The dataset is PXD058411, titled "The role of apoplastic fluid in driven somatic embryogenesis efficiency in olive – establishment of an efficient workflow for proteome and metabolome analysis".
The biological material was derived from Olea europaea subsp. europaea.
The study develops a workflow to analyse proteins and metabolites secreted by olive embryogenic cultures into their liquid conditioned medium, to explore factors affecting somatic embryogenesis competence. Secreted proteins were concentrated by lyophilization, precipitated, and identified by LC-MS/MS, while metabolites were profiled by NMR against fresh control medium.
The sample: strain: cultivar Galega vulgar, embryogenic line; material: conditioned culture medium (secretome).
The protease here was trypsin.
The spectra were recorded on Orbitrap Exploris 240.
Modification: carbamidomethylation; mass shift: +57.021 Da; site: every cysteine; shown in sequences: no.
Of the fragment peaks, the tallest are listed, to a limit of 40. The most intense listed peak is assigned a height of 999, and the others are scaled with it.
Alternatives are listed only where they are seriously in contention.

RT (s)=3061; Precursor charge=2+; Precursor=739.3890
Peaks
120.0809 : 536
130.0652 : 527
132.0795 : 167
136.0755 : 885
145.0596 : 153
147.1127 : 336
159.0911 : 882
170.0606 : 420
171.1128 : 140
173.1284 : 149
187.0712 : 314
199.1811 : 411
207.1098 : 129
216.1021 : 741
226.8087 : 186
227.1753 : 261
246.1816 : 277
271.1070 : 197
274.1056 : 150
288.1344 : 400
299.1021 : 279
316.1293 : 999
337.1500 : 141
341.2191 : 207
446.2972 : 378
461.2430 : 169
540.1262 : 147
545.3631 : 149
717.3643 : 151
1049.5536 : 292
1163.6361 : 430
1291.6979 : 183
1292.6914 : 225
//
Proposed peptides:
1. WEIENFNVSIVK (0.99)
Mass error: +1.5 ppm | Explained intensity: 42% | Bond coverage: 7 of 11 | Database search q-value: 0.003 | From protein: AB hydrolase-1 domain-containing protein (OLEA9_A059030, A0A8S0R9R4) | Measured neutral mass: 1476.763 Da | Stretches of unproven order: E4-N7, S9-I10
Peak annotations: F immonium = 120.08 | y1 = 147.11 | W immonium = 159.09 | y2 = 246.18 | a2 = 288.13 | b2 = 316.13 | y4 = 446.30 | y5 = 545.36 | y9 = 1049.55 | y11 = 1291.70 | y11 13C = 1292.69